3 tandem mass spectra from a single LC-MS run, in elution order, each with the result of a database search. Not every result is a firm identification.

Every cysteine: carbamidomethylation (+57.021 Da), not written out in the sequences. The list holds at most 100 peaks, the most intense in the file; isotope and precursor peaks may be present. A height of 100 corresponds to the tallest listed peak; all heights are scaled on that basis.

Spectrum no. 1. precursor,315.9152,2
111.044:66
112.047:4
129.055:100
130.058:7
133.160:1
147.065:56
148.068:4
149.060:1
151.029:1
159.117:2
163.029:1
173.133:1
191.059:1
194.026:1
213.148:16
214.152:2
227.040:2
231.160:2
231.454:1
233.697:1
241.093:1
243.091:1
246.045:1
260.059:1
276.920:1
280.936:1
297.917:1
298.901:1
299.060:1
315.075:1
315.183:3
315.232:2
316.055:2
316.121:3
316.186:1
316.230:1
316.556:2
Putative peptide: unassigned

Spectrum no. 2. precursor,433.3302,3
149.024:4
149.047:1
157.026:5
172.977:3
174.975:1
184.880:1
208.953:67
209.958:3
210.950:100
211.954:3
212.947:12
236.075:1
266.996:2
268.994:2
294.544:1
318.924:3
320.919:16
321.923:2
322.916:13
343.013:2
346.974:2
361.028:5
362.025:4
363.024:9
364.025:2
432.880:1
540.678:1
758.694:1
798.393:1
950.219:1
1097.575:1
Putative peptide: unknown

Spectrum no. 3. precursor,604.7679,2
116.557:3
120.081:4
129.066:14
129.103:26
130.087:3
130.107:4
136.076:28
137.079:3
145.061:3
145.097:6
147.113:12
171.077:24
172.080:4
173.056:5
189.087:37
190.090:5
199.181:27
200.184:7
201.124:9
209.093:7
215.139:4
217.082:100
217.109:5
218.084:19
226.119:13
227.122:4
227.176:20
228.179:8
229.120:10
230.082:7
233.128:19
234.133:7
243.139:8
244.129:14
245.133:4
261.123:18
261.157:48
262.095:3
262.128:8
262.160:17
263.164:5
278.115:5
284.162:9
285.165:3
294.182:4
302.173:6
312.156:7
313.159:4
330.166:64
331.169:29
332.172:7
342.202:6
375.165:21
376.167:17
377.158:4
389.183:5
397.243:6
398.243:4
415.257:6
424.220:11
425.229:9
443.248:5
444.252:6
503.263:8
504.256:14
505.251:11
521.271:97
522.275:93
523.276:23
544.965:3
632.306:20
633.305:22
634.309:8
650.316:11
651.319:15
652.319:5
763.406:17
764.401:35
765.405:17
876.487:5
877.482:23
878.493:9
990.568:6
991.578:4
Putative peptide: no reliable match
A peptide near this m/z would explain some peaks: TDLLLEPYNK (2+), giving y1 147.113, b2 217.082, y2 261.157, b3 330.166, y3 424.220, b4 443.248, y4 521.271, y5 650.316, y7 876.487

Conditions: organism=Homo sapiens. The sample: strain: U2OS; material: cells; genotype: TMEM55B wild type-GFP expression (adenovirus); treatment: sodium arsenite; dose: 300 µM; time: 2 h; extract: GFP pull-down, gel band, chymotrypsin digest. Instrument: Orbitrap Fusion Lumos (fragmentation by HCD).